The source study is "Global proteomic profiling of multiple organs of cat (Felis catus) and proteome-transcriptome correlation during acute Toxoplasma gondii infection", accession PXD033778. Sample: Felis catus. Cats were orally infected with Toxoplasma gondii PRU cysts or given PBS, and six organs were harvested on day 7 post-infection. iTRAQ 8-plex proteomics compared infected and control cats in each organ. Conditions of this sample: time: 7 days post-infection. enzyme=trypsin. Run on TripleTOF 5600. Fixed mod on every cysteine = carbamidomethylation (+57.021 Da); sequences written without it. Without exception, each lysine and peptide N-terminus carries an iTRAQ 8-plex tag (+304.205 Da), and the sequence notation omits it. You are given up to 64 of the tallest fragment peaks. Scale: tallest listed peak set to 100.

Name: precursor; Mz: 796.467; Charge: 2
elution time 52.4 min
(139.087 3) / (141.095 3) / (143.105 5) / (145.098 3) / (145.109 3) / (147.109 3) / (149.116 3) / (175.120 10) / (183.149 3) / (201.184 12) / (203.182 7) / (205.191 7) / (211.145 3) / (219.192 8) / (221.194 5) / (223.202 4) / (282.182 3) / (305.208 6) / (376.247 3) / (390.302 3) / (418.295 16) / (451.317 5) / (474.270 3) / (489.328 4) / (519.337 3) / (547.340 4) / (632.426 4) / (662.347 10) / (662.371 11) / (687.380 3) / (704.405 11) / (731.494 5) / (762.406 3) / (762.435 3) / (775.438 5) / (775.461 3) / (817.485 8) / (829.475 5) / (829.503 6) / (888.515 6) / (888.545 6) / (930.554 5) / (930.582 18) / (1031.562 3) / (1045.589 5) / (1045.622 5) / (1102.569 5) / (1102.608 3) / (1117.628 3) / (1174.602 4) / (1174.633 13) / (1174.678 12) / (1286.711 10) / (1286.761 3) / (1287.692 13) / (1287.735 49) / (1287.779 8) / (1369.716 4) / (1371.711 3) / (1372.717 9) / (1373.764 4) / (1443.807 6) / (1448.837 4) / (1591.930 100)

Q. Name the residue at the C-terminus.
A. Arginine [R].

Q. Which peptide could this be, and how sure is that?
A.
1) LEDILPLAFTR	0.99

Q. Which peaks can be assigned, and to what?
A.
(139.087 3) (unassigned) / (141.095 3) (unassigned) / (143.105 5) (unassigned) / (145.098 3) (unassigned) / (145.109 3) (unassigned) / (147.109 3) (unassigned) / (149.116 3) (unassigned) / (175.120 10) (y1) / (183.149 3) (unassigned) / (201.184 12) (unassigned) / (203.182 7) (unassigned) / (205.191 7) (unassigned) / (211.145 3) (unassigned) / (219.192 8) (unassigned) / (221.194 5) (unassigned) / (223.202 4) (unassigned) / (282.182 3) (int(PLA)) / (305.208 6) (unassigned) / (376.247 3) (unassigned) / (390.302 3) (a1) / (418.295 16) (b1) / (451.317 5) (unassigned) / (474.270 3) (unassigned) / (489.328 4) (unassigned) / (519.337 3) (a2) / (547.340 4) (b2) / (632.426 4) (unassigned) / (662.347 10) (unassigned) / (662.371 11) (b3) / (687.380 3) (y6-NH3) / (704.405 11) (y6) / (731.494 5) (unassigned) / (762.406 3) (unassigned) / (762.435 3) (unassigned) / (775.438 5) (unassigned) / (775.461 3) (b4) / (817.485 8) (y7) / (829.475 5) (unassigned) / (829.503 6) (unassigned) / (888.515 6) (unassigned) / (888.545 6) (b5) / (930.554 5) (unassigned) / (930.582 18) (y8) / (1031.562 3) (unassigned) / (1045.589 5) (y9) / (1045.622 5) (unassigned) / (1102.569 5) (unassigned) / (1102.608 3) (unassigned) / (1117.628 3) (unassigned) / (1174.602 4) (unassigned) / (1174.633 13) (y10) / (1174.678 12) (unassigned) / (1286.711 10) (unassigned) / (1286.761 3) (unassigned) / (1287.692 13) (unassigned) / (1287.735 49) (unassigned) / (1287.779 8) (unassigned) / (1369.716 4) (unassigned) / (1371.711 3) (unassigned) / (1372.717 9) (unassigned) / (1373.764 4) (unassigned) / (1443.807 6) (unassigned) / (1448.837 4) (unassigned) / (1591.930 100) (prec)

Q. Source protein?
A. Heterochromatin protein 1-binding protein 3 (HP1BP3, A0ABI8A7Z1), residues 259 to 269.